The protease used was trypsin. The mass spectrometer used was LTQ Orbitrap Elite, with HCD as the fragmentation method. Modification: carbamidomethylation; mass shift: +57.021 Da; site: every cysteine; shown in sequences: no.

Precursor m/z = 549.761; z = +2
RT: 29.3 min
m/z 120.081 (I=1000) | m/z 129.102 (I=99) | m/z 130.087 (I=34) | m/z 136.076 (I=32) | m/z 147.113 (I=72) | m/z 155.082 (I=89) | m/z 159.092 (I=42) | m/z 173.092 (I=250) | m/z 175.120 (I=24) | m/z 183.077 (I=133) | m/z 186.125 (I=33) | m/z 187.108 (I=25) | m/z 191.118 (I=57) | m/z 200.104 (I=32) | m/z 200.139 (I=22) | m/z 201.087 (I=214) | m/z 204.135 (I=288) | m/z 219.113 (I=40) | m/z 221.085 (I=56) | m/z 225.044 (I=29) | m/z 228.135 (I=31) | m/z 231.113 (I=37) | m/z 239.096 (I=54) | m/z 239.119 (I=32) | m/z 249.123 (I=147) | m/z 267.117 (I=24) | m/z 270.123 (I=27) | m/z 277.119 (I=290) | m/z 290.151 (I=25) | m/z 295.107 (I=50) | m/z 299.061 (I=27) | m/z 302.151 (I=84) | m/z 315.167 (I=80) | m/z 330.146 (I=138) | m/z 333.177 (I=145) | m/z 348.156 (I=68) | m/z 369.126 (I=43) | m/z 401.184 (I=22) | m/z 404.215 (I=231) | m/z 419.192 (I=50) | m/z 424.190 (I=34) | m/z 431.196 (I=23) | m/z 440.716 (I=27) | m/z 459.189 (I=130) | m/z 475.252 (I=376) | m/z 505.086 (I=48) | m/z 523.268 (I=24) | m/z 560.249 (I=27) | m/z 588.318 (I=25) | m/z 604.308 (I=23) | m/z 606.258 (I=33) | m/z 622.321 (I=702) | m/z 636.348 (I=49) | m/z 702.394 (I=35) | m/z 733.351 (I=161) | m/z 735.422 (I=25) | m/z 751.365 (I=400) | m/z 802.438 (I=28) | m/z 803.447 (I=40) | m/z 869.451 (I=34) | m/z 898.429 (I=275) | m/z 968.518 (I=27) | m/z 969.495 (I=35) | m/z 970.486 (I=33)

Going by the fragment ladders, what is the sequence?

Precursor neutral mass is 1097.507 Da (m/z 549.761, charge state 2+).

From a start of water plus a proton (19.018), the y ions read from the C-terminal end:
y1 147.113: +128.095 = K
y2 204.135: +57.022 = G
y3 333.177: +129.042 = E
y4 404.215: +71.038 = A
y5 475.252: +71.037 = A
y6 622.321: +147.069 = F
y7 751.365: +129.044 = a gap consistent with E
y8 898.429: +147.064 = F
From the last y ion to the whole peptide (MH+): 200.09 = a gap that may be A + E (this step gives no order)

Reading the b ions from the N-terminus, with a proton (1.007) as the start:
b2 201.087: +200.080 = a gap that may be A + E (this step gives no order)
b3 348.156: +147.069 = F

These steps get as far as (200.080 Da)F(129.044 Da)FAAEGK, leaving the gaps open.

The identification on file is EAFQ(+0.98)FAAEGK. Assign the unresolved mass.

EA accounts for the 200.080 gap (calc. 200.080).
Q(+0.98) accounts for the 129.044 gap (calc. 129.043).
Total: 1097.503 Da calculated, 1097.507 Da from the precursor.

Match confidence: very high, 99%
Peak identities: 120.08 = imm(F), 129.10 = y1-H2O, 130.09 = y1-NH3, 147.11 = y1, 173.09 = a2, 183.08 = b2-H2O, 186.13 = y2-H2O, 187.11 = y2-NH3, 191.12 = internal AF-CO, 201.09 = b2, 204.14 = y2, 219.11 = internal AF, 249.12 = internal FQ(+0.98)-CO, 277.12 = internal FQ(+0.98), 290.15 = internal FAA, 315.17 = y3-H2O, 330.15 = b3-H2O, 333.18 = y3, 348.16 = b3, 404.22 = y4, 419.19 = internal Q(+0.98)FAA, 424.19 = internal FQ(+0.98)F, 440.72 = y8-H2O++, 459.19 = b4-H2O, 475.25 = y5, 604.31 = y6-H2O, 606.26 = b5-H2O, 622.32 = y6, 733.35 = y7-H2O, 751.37 = y7, 898.43 = y8